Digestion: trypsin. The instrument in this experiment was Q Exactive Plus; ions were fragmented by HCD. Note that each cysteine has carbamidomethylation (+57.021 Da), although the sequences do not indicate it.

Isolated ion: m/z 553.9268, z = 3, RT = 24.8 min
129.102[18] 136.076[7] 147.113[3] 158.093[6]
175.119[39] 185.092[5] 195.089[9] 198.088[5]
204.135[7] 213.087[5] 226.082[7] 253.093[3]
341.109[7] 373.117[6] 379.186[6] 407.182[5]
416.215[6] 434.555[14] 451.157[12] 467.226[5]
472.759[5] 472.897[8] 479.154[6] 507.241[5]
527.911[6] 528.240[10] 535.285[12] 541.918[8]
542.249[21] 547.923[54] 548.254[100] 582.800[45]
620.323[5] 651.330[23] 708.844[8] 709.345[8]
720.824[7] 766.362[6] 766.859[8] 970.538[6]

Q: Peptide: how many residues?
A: Its length is 13 residues.

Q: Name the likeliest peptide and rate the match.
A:
#1 QDDHGYISREFHR | 99%

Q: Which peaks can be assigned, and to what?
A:
548.25 → precursor-NH3+++
547.92 → precursor-H2O+++
582.80 → y9++
175.12 → y1
651.33 → y10++
434.56 → y10+++
195.09 → internal HG
766.86 → y12++ 13C
472.90 → y11+++
709.35 → y11++ 13C
708.84 → y11++
341.11 → b3-H2O
136.08 → Imm-Y
226.08 → b2-H2O
479.15 → b4-NH3
766.36 → y12++
416.22 → y6++
158.09 → y1-NH3
472.76 → y7++
253.09 → internal DH